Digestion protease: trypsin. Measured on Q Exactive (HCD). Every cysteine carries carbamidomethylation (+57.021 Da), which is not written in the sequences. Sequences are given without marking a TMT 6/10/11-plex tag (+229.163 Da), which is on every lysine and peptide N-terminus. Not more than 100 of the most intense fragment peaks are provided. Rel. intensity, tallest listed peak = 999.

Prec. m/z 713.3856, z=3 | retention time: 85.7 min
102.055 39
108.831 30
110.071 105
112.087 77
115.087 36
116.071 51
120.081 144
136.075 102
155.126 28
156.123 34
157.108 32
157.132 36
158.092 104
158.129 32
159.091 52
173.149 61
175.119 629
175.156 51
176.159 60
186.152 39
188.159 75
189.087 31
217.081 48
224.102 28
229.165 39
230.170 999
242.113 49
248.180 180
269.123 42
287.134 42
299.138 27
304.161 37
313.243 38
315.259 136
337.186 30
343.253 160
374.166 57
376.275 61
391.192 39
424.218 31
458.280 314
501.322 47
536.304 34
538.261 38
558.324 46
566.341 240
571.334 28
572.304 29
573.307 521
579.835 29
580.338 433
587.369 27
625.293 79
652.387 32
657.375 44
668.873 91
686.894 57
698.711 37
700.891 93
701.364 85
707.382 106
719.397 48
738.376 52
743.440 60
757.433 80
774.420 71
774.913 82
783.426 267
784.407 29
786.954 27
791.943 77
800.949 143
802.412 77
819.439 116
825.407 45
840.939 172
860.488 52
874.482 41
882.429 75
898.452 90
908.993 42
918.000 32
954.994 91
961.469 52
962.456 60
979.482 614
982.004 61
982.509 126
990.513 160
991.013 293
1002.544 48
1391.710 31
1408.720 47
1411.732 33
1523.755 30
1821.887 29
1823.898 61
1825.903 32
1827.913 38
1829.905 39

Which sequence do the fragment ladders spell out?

The precursor, m/z 713.3856 with charge state 3+, has neutral mass 2137.135 Da.

The y ladder begins at 19.018 (water plus a proton) and is read from the C-terminus:
y1 175.119: +156.101 = R
y2 304.161: +129.042 = E
y3 391.192: +87.031 = S
y4 538.261: +147.069 = F
y5 625.293: +87.032 = S
y6 738.376: +113.083 = L/I
y7 825.407: +87.031 = S
y8 882.429: +57.022 = G
y9 979.482: +97.053 = P
MH+ exceeds the last y ion by 1158.66, corresponding to a gap that this step does not resolve

b series, N-terminal end first, starting from the mass of a proton (1.007):
b1 343.253: +342.246 = L/I with the terminal +229.16
b2 458.280: +115.027 = D
b3 573.307: +115.027 = D
b4 701.364: +128.057 = Q
b5 802.412: +101.048 = T

From b 802.412, y 979.482 and the neutral mass: 357.26 = K(+229.16)

The match is the peptide LDDQTKPGSLSFSER. Its calculated mass is 2137.142 Da. The masses do not tell L from I, so that choice is not read from the ladders.

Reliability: 0.99
Assigned peaks:
* 175.119 = y1+
* 304.161 = y2+
* 391.192 = y3+
* 538.261 = y4+
* 625.293 = y5+
* 738.376 = y6+
* 825.407 = y7+
* 882.429 = y8+
* 979.482 = y9+
* 668.873 = y10++
* 719.397 = y11++
* 783.426 = y12++
* 840.939 = y13++
* 898.452 = y14++
* 343.253 = b1+
* 458.280 = b2+
* 573.307 = b3+
* 701.364 = b4+
* 802.412 = b5+
* 580.338 = b6++
* 657.375 = b8++
* 700.891 = b9++
* 757.433 = b10++
* 800.949 = b11++
* 874.482 = b12++
* 918.000 = b13++
* 157.108 = y1-H2O+
* 158.092 = y1-NH3+
* 287.134 = y2-NH3+
* 374.166 = y3-NH3+
* 961.469 = y9-H2O+
* 962.456 = y9-NH3+
* 774.420 = y12-H2O++
* 774.913 = y12-NH3++
* 784.407 = b5-H2O+
* 571.334 = b6-H2O++
* 791.943 = b11-H2O++
* 908.993 = b13-H2O++
* 315.259 = a1+
* 707.382 = p-H2O+++
* 189.087 = int SE-CO
* 217.081 = int SE
* 224.102 = int PGS-H2O
* 242.113 = int PGS
* 587.369 = int QTK
* 102.055 = imm(E)
* 112.087 = imm(R-NH3)
* 120.081 = imm(F)
* 230.170 = intact tag